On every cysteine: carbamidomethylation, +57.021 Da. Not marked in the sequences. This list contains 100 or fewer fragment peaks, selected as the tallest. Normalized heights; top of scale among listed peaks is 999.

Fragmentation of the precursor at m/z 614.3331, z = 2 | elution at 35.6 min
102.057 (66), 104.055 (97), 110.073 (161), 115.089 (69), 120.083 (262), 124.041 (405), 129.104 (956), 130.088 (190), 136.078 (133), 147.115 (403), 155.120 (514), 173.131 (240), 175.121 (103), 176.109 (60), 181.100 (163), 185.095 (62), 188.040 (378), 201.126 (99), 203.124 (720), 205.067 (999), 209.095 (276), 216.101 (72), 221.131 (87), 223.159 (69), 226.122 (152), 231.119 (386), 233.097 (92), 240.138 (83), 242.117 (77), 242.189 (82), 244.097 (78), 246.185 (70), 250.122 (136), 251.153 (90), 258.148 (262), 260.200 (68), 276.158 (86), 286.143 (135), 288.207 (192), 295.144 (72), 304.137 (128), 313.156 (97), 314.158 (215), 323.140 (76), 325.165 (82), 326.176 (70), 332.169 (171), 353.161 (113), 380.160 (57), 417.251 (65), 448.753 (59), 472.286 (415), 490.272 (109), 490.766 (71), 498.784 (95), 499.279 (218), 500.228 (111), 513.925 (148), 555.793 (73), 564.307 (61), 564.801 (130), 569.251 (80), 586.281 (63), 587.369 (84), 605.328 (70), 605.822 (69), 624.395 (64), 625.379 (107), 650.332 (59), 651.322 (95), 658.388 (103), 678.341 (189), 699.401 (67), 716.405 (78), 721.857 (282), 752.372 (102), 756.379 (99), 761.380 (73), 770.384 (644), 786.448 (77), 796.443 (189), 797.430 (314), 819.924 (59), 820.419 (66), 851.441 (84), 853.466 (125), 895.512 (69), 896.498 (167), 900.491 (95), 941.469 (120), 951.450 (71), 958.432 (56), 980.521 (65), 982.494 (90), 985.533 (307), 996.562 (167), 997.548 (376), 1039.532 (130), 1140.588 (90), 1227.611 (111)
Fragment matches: 147.115 -> y1 +K | 246.185 -> y2 +V | 625.379 -> y5 +HQ(deam)L | 797.430 -> y7 +GD | 896.498 -> y8 +V | 448.753 -> y8++ | 997.548 -> y9 +T | 499.279 -> y9++ | 564.801 -> y10++ +M | 231.119 -> b2 +VM | 332.169 -> b3 +T | 982.494 -> b9 | 129.104 -> y1-H2O | 130.088 -> y1-NH3 | 980.521 -> y9-NH3 | 490.272 -> y9-H2O++ | 490.766 -> y9-NH3++ | 555.793 -> y10-H2O++ | 314.158 -> b3-H2O | 203.124 -> a2 | 605.328 -> prec-H2O++ | 605.822 -> prec-NH3++ | 240.138 -> int TVG-H2O | 258.148 -> int TVG | 104.055 -> imm. M | 110.073 -> imm. H
Putative peptide: VMTVGDHQ(deam)LVK
Confidence: very likely
Other candidates: -
Elemental formula: C53H90N14O17S; Intensity explained: 34%; Bonds covered: 7 of 10; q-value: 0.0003; From protein: Glyceraldehyde-3-phosphate dehydrogenase (gap, A0A2R7ZY66); Position in protein: 298-308; Species: Carnobacterium divergens; Neutral mass: 1226.652 Da

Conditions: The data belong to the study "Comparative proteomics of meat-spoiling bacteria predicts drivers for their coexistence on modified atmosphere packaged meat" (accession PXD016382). Enzyme used for proteolysis: trypsin. Instrument: Q Exactive HF-X (fragmentation by HCD).